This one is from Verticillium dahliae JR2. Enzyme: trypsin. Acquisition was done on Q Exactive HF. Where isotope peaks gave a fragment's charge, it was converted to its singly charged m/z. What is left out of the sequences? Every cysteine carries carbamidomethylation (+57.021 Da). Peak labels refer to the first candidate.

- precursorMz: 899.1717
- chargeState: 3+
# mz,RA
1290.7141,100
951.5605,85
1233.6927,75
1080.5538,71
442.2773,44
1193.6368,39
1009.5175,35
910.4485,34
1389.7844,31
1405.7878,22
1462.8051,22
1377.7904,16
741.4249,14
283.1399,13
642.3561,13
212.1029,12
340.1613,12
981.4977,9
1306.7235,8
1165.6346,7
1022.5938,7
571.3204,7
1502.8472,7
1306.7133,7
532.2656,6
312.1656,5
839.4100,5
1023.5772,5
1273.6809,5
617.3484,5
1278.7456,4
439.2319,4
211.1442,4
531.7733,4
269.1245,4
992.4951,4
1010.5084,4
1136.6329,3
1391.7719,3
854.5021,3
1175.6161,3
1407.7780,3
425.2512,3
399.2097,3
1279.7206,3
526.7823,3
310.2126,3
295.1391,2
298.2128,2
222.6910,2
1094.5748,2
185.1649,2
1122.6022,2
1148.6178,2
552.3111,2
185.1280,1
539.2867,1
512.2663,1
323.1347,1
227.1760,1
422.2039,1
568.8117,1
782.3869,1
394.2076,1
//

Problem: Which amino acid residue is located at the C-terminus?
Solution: Arginine (R)

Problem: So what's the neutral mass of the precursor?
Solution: 2694.493 Da, which is the difference m/z − 1.00728 multiplied by 3.

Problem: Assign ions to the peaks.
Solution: int. AL (185.1280), int. PI (211.1442), int. PN (212.1029), int. LL (227.1760), int. GPN (269.1245), int. PNA (283.1399), int. ALL (298.2128), int. PIV (310.2126), int. GPNA (340.1613), b4 (399.2097), y4-NH3 (425.2512), y4 (442.2773), b13-H2O^2+ (531.7733), b13-NH3^2+ (532.2656), y5 (571.3204), y12^2+ (617.3484), y6 (642.3561), y7 (741.4249), b9 (782.3869), b10 (839.4100), y8 (854.5021), b11 (910.4485), y9 (951.5605), b12-NH3 (992.4951), b12 (1009.5175), y10 (1022.5938), b13 (1080.5538), y11 (1136.6329), a14 (1165.6346), b14-H2O (1175.6161), b14 (1193.6368), y12 (1233.6927), y13-NH3 (1273.6809), y13 (1290.7141), b15 (1306.7235), a16 (1377.7904), y14 (1389.7844), b16 (1405.7878), b17 (1462.8051)

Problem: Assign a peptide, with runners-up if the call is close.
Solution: GNARPTGGAGAVALLVGPNAPIVAEPGLR
Estimated probability: 0.99

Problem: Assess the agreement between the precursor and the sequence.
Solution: The theoretical m/z is 899.1716, which gives an error of +0.1 ppm.